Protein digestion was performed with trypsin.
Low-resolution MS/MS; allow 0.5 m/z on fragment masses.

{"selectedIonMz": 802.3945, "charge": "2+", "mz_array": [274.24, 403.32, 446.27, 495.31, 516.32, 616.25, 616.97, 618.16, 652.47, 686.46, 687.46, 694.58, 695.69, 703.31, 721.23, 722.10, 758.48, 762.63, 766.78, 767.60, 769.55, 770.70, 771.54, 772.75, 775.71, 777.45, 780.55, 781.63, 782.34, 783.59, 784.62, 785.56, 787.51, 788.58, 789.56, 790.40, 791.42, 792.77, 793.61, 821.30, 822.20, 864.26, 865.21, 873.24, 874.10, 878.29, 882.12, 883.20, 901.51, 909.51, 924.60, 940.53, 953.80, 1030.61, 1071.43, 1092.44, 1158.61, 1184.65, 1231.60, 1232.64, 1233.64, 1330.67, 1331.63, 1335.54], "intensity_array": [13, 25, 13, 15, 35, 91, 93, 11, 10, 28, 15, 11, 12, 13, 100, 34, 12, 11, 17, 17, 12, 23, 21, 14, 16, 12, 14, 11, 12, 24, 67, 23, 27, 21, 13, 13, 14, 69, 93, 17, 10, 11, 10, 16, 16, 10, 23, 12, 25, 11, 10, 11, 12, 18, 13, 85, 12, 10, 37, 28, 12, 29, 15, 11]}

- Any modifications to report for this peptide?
  Yes; carbamidomethylation on C1.

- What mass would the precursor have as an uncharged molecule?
  (m/z − 1.00728) × 2 = 1602.774 Da.

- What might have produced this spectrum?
  1. C[Carbamidomethyl]LGDQENTGIIEVR (almost certain)

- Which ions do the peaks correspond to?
  y2 or b2: 274.24
y3: 403.32
b4: 446.27
y4: 516.32
y6: 686.46
y6 isotope: 687.46
b6: 703.31
y7: 787.51
precursor-H2O++: 793.61
y8: 901.51
y9: 1030.61
b10-NH3: 1071.43
y10: 1158.61
b11-NH3: 1184.65
y12 or b12: 1330.67

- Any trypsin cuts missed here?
  No.

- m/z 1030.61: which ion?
  m/z 1030.61, ion y9, the last 9 residues (ENTGIIEVR), charge 1+.